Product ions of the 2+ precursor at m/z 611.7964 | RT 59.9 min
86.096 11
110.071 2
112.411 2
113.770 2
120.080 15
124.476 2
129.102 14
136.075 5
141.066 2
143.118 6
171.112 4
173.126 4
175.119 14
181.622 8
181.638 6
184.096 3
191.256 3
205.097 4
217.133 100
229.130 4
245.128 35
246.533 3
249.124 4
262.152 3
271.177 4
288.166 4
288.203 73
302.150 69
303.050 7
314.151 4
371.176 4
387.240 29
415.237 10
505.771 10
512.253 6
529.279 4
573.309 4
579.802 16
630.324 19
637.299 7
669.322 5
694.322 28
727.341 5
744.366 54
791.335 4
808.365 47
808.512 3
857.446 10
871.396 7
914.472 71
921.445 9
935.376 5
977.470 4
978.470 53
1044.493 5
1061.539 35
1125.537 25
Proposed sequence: PFGINGSM[Oxidation]DLR - 99%
Molecular formula: C52H83N15O17S
Matched intensity: 86%
Observed mass: 1221.578 Da
Residues the ladder does not order: S7-D9
Assignments: 86.096 L/I immonium | 120.080 F immonium | 143.118 GI-CO internal | 171.112 GI internal | 175.119 y1 | 205.097 FG internal | 217.133 a2 | 245.128 b2 | 271.177 y2-NH3 | 288.203 y2 | 302.150 b3 | 387.240 a4 | 415.237 b4 | 512.253 b5-NH3 | 529.279 b5 | 579.802 parent-CH4SO^2 | 630.324 y6-CH4SO | 637.299 y5 | 694.322 y6 | 744.366 y7-CH4SO | 791.335 y7-NH3 | 808.365 y7 | 857.446 y8-CH4SO | 871.396 b9-CH4SO | 914.472 y9-CH4SO | 921.445 y8 | 978.470 y9 | 1061.539 y10-CH4SO | 1125.537 y10

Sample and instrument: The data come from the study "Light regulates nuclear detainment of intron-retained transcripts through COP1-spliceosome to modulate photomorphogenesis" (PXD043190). Derived from Arabidopsis thaliana. The enzyme used for digestion was trypsin. Peptides were fragmented with HCD and the spectra were recorded on Orbitrap Fusion.